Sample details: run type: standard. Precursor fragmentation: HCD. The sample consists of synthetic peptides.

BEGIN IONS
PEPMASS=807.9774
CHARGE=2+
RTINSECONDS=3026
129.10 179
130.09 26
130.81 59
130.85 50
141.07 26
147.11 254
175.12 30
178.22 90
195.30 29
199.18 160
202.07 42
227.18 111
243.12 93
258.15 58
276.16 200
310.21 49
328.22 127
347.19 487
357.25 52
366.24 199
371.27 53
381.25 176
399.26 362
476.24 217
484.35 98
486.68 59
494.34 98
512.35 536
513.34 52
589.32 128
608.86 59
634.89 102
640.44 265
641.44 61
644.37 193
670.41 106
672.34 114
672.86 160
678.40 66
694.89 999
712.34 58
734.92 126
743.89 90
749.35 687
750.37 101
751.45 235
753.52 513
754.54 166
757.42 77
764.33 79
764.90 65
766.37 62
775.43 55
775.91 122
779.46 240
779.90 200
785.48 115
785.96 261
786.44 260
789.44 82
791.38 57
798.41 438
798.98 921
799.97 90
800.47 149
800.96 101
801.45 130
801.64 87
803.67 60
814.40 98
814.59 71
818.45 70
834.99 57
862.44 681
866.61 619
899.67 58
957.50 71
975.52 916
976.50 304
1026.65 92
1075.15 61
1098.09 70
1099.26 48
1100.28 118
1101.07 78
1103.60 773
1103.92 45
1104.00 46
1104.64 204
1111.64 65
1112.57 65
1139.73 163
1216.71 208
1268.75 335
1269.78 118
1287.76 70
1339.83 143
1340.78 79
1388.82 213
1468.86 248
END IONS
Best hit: LLTALKLLC(+57.02)LEAEK
Conf.: 0.99
Modified residues: carbamidomethylation on C9; Calculated mass: 1613.9426 Da; Cleavages seen: 13 of 13; Neutral mass: 1613.940 Da
Identified fragments:
ion	m/z
y(1)	147.11
y(2)	276.16
y(3)	347.19
y(4)	476.24
y(5)	589.32
y(6)	749.35
y(7)	862.44
y(8)	975.52
y(9)	1103.60
y(10)	1216.71
y(10)++	608.86
y(11)++	644.37
y(12)++	694.89
y(13)++	751.45
b(2)	227.18
b(3)	328.22
b(4)	399.26
b(5)	512.35
b(6)	640.44
b(7)	753.52
b(8)	866.61
b(9)	1026.65
b(10)	1139.73
b(11)	1268.75
b(11)++	634.89
b(12)++	670.41
b(13)	1468.86
b(13)++	734.92
y(1)-H2O	129.10
y(1)-NH3	130.09
y(2)-H2O	258.15
y(8)-H2O	957.50
b(3)-H2O	310.21
b(4)-H2O	381.25
b(5)-H2O	494.34
a(2)	199.18
a(4)	371.27
a(5)	484.35
precursor-H2O++	798.98